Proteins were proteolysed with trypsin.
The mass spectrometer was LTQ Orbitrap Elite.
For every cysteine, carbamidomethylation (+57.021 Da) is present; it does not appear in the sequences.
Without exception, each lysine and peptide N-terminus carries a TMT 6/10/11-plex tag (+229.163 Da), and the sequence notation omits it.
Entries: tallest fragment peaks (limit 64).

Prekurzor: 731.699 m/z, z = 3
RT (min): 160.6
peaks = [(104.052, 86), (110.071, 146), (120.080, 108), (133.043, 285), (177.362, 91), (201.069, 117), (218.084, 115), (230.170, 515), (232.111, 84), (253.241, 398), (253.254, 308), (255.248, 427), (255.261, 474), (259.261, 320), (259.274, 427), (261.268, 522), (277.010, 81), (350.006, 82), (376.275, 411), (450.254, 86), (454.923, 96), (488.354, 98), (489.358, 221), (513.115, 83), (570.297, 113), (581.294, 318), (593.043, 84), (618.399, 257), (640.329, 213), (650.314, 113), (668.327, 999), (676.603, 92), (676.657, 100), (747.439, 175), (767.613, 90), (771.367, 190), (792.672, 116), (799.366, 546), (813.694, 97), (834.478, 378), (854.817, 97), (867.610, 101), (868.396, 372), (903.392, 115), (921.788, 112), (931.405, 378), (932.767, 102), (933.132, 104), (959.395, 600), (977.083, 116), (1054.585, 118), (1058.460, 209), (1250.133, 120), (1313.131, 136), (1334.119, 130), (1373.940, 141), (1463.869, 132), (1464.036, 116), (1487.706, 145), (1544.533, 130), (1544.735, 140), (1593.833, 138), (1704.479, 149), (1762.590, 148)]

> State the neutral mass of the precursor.
With 1.00728 as the proton mass, (m/z − 1.00728) × 3 = 2192.075 Da.

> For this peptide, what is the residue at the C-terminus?
K (lysine).

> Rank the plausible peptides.
YGMSMCVLGMSEELK, probability 99%

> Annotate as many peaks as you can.
immonium M at 104.052 | immonium C(cam) at 133.043 | intact tag at 230.170 | y1 at 376.275 | b2 at 450.254 | y2 at 489.358 | b3 at 581.294 | y3 at 618.399 | a4 at 640.329 | b4-H2O at 650.314 | b4 at 668.327 | y4 at 747.439 | a5 at 771.367 | b5 at 799.366 | y5 at 834.478 | a6 at 931.405 | b6 at 959.395 | b7 at 1058.460

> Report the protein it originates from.
Hydroxysteroid dehydrogenase-like protein 2 (MGAL_10B011465, A0A8B6BVE0), residues 173 to 187.

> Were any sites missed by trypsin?
No.